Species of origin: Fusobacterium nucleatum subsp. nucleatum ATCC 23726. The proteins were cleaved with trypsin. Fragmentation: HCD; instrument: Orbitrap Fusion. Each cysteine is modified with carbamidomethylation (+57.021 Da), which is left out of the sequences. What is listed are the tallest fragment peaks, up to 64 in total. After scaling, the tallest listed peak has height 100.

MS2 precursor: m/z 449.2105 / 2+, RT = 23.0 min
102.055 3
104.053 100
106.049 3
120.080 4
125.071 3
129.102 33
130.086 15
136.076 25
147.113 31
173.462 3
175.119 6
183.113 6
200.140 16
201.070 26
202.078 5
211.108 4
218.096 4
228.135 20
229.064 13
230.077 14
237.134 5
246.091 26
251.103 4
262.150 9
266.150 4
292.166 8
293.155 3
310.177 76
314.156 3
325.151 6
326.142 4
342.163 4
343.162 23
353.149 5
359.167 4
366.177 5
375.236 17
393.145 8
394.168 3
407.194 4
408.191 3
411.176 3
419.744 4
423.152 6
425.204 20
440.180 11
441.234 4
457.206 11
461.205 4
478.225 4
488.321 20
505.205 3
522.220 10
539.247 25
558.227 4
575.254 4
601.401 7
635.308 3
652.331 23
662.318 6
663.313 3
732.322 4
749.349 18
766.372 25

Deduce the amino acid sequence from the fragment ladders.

Converting the precursor at m/z 449.2105 (2+) to neutral mass gives 896.406 Da.

Starting from water plus a proton (19.018), the y series reads from the C-terminus:
y1 147.113: +128.095 = K
y2 310.177: +163.064 = Y
y3 425.204: +115.027 = D
y4 539.247: +114.043 = N
y5 652.331: +113.084 = L/I
y6 766.372: +114.041 = N
Last y -> MH+ (whole peptide): 131.04 = M

The matching sequence is MNLNDYK, which has a calculated mass of 896.406 Da. These steps cannot tell L from I.

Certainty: high
Assigned peaks: 104.053: M immonium; 129.102: y1-H2O; 130.086: y1-NH3; 136.076: Y immonium; 147.113: y1; 200.140: int NL-CO; 218.096: a2; 228.135: int NL; 229.064: b2-NH3; 230.077: int ND; 246.091: b2; 292.166: y2-H2O; 310.177: y2; 343.162: int LND; 393.145: int NDY; 407.194: y3-H2O; 425.204: y3; 457.206: int NLND; 522.220: y4-NH3; 539.247: y4; 635.308: y5-NH3; 652.331: y5; 749.349: y6-NH3; 766.372: y6